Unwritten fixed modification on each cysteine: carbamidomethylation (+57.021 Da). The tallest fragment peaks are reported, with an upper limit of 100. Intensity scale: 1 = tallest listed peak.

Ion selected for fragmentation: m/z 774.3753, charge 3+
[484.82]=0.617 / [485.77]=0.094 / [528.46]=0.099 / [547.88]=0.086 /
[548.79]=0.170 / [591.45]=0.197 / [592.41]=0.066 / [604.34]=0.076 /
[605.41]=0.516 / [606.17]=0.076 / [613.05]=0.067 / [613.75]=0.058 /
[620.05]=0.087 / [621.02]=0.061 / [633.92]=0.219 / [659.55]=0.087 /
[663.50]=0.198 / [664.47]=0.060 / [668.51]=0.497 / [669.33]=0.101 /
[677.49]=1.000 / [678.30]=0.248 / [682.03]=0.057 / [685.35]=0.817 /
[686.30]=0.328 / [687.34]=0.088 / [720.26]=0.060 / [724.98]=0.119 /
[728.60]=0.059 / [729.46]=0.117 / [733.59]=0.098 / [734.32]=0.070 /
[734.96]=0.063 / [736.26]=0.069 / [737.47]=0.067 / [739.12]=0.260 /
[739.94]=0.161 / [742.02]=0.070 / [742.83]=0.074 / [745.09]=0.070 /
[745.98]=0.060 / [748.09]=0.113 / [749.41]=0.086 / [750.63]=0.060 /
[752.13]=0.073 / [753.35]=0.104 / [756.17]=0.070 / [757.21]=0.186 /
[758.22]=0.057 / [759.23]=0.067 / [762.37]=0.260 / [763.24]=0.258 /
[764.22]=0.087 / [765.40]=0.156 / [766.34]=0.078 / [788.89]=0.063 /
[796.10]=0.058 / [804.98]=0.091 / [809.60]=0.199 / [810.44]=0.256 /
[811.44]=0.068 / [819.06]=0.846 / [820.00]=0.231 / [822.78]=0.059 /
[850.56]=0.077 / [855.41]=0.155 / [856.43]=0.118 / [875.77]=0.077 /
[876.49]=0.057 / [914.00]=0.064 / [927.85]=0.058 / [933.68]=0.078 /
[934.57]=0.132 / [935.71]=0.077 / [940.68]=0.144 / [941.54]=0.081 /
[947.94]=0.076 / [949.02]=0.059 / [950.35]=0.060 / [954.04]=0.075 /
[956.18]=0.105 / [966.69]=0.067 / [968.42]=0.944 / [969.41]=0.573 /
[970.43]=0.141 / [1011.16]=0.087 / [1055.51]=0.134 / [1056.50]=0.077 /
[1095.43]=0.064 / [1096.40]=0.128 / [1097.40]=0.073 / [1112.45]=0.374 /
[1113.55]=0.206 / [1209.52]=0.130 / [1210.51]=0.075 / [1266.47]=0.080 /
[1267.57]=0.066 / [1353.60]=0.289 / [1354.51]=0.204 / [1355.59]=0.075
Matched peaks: y(10)^2+ at 484.82, b(11)^2+ at 548.79, b(12)^2+ at 605.41, b(13)^2+ at 633.92, b(14)-H2O^2+ at 668.51, b(14)^2+ at 677.49, y(7) at 685.35, y(7) M+1 at 686.30, b(15)-H2O^2+ at 724.98, b(16)-H2O^2+ at 753.35, b(16)^2+ at 762.37, b(17)^2+ at 819.06, y(9) at 855.41, y(10) at 968.42, y(10) M+1 at 969.41, y(11) at 1055.51, y(11) M+1 at 1056.50, b(11) at 1096.40, b(11) M+1 at 1097.40, y(12) at 1112.45, y(12) M+1 at 1113.55, b(12) at 1209.52, b(12) M+1 at 1210.51, b(13) at 1266.47, b(13) M+1 at 1267.57, b(14) at 1353.60, b(14) M+1 at 1354.51
Suggested sequence: GP(ox)P(ox)GDHGLP(ox)GYLGSP(ox)GIP(ox)GVDGPK
Confidence in the match: 0.60
Neutral mass: 2320.104 Da

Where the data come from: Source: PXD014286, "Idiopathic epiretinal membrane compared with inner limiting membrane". Sample: Homo sapiens. The study compares the proteome of epiretinal membranes from patients with idiopathic epiretinal membrane against the inner limiting membrane from patients with idiopathic macular hole, using label-free nLC-MS/MS. Experimental condition: material: epiretinal membrane; clinical group: idiopathic epiretinal membrane. The peptides result from digestion with trypsin. Tandem mass spectra were obtained on Orbitrap Fusion by means of CID fragmentation. Fragments were measured at unit resolution, so match them within 0.5 m/z.